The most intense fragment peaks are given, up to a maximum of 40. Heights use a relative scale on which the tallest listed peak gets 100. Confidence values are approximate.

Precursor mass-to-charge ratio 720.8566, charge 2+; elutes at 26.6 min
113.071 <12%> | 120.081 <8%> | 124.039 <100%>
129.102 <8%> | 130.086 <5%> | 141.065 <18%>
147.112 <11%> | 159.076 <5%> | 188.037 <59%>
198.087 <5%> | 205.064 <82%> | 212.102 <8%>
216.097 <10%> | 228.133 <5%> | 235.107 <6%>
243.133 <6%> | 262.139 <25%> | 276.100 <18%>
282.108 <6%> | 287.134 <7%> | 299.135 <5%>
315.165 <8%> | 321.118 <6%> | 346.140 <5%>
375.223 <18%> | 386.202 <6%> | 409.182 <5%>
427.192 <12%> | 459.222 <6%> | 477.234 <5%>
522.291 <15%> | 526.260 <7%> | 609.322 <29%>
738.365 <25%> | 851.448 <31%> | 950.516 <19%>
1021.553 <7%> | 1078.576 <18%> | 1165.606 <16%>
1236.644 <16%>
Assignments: y1 at 147.11 | y2 at 262.14 | y3 at 375.22 | y4 at 522.29 | y5 at 609.32 | y6 at 738.37 | y7 at 851.45 | y8 at 950.52 | y9 at 1021.55 | y10 at 1078.58 | y11 at 1165.61 | y12 at 1236.64 | b2 at 205.06 | b3 at 276.10 | y1-H2O at 129.10 | y1-NH3 at 130.09 | b2-CH4SO at 141.07 | b3-CH4SO at 212.10 | b4-CH4SO at 299.14 | b6-CH4SO at 427.19 | b7-CH4SO at 526.26 | int AS at 159.08 | int ASG-H2O at 198.09 | int ASG at 216.10 | int GAV at 228.13 | int SF at 235.11 | int IE at 243.13 | int ASGA at 287.13 | int SGAV at 315.17 | int IESF at 477.23 | imm(F) at 120.08
Candidate peptides:
  GM(+15.99)ASGAVIESFLDK: almost certain
Mods: oxidation on M2; Elemental formula: C62H101N15O22S; Matched intensity: 69%; Backbone bonds with an ion: 12 of 13; Order taken from the database: G1-M2

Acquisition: Protease used: trypsin. Which fragmentation method? HCD.